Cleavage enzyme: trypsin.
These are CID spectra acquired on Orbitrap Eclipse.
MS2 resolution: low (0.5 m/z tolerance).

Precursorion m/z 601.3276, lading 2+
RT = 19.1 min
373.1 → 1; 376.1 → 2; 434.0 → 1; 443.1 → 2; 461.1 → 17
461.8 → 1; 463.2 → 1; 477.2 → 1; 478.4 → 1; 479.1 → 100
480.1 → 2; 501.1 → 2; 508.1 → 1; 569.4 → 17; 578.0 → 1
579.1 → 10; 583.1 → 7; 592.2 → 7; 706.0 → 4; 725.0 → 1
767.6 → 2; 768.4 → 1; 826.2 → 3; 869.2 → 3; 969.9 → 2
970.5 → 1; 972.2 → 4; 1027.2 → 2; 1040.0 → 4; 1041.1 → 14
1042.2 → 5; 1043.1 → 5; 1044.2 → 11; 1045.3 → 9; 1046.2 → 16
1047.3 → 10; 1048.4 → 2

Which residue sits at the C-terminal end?
Arginine (R)

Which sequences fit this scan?
[TMTpro]-ATTGAYTGR
Est. probability: 0.99
Other candidates: none

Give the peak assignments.
376.1 [b1], 479.1 [y4-NH3], 480.1 [y4-NH3 isotope], 592.2 [prec-H2O(2+)], 706.0 [b5], 826.2 [y8], 869.2 [b6]

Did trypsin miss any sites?
Zero.

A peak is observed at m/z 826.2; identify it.
That's y8 at m/z 826.2, in other words the last 8 residues (TTGAYTGR), charge 1+.